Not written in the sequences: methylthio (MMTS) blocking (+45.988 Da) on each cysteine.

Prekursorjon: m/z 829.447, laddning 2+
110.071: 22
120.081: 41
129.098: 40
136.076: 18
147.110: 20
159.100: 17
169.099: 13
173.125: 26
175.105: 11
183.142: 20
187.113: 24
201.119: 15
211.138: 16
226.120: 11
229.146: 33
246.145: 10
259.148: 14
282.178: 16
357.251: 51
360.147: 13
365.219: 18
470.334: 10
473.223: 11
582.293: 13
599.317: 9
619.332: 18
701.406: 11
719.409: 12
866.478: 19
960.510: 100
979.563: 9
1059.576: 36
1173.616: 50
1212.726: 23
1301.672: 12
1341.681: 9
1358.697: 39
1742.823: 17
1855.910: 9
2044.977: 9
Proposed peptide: VSLGQNVMPICLPLK
Match confidence: secure
Could also be: none found
Modified residues: only the fixed ones; Intensity explained: 47%; Backbone bonds with an ion: 9 of 14; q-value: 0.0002; Neutral mass: 1656.879 Da
Matched peaks: 960.510 y8, 357.251 y3, 1173.616 y10, 1358.697 y12, 1059.576 y9, 147.110 y1, 619.332 y5, 282.178 b3-H2O, 582.293 b6-NH3, 169.099 b2-H2O, 1301.672 y11, 473.223 internal-PICL, 470.334 y4, 599.317 b6, 1341.681 y12-NH3

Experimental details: Organism: Acipenser baerii. Conditions of this sample: material: seminal plasma; treatment: LH-RH injection. For digestion, trypsin was used. Recorded on Orbitrap Exploris 480.